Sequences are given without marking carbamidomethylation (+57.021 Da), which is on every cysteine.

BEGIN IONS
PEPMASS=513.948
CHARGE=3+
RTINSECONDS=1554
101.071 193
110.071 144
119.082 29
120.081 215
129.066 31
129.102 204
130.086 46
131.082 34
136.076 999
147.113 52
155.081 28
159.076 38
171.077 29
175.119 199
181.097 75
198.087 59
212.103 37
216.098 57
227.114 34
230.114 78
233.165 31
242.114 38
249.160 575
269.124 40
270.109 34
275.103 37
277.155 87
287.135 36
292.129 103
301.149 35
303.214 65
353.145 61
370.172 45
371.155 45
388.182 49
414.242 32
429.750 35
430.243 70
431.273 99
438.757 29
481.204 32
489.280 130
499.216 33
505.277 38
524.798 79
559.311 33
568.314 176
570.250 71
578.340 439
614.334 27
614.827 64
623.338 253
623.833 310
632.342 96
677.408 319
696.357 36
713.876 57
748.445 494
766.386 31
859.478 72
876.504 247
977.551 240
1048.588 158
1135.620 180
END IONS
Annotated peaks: 101.071 = Imm-Q; 120.081 = Imm-F; 131.082 = int. SA-CO; 136.076 = Imm-Y; 159.076 = int. SA; 175.119 = y1; 198.087 = int. QS-H2O; 212.103 = int. TQ-H2O; 216.098 = int. QS; 230.114 = int. TQ; 249.160 = a2; 269.124 = int. QSA-H2O; 277.155 = b2; 287.135 = int. QSA; 292.129 = int. YQ; 301.149 = int. ATQ; 303.214 = y2; 388.182 = b3-NH3; 414.242 = y3-NH3; 430.243 = y7-NH3²⁺; 431.273 = y3; 438.757 = y7²⁺; 489.280 = y8²⁺; 524.798 = y9²⁺; 559.311 = y10-H2O²⁺; 568.314 = y10²⁺; 578.340 = y4; 623.338 = y11-H2O²⁺; 623.833 = y11-NH3²⁺; 632.342 = y11²⁺; 677.408 = y5; 713.876 = y12²⁺; 748.445 = y6; 859.478 = y7-NH3; 876.504 = y7; 977.551 = y8; 1048.588 = y9; 1135.620 = y10
Candidates, best first: {"LYQSATQAVFQKR": "very strong, 99%"}
Matched intensity: 83%
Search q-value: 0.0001
Source protein: Geranylgeranyl transferase type-2 subunit alpha (RABGGTA, Q92696)
Residues the ladder does not order: none

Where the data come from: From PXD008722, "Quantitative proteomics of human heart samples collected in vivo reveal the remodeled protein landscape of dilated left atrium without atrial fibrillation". The origin of the sample is Homo sapiens. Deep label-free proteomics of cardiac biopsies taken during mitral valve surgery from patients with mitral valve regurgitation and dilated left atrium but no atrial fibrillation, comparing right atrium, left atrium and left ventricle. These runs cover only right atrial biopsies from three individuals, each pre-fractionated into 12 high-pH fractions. Experimental condition: material: right atrium biopsy; clinical group: mitral valve regurgitation; fraction: 6. Peptides were produced with trypsin as the protease. MS/MS on Q Exactive, fragmentation by HCD.